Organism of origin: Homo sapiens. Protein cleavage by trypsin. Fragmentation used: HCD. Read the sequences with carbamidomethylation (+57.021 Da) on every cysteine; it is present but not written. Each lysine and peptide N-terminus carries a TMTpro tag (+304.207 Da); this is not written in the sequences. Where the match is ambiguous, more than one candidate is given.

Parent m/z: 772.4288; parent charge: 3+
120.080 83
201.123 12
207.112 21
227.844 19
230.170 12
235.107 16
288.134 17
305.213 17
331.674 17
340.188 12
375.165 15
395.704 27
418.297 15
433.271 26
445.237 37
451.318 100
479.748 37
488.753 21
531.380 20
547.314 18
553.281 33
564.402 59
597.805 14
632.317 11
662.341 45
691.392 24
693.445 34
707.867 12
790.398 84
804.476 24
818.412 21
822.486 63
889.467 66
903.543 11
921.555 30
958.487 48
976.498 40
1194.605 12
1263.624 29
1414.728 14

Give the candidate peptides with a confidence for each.
QNDQVSFASLVEELK 99%

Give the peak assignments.
mz,ion
451.318,y1
790.398,b4
120.080,imm F
889.467,b5
822.486,y4
564.402,y2
958.487,b6-H2O
662.341,b3
976.498,b6
693.445,y3
921.555,y5
1263.624,b9-H2O
433.271,b1
804.476,y4-H2O
207.112,int. SF-CO
547.314,b2
305.213,tag ion
235.107,int. SF
1194.605,b8
201.123,int. SL
903.543,y5-H2O

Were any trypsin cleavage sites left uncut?
No site was missed.

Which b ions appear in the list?
b1, b2, b3, b4, b5, b6 and b8.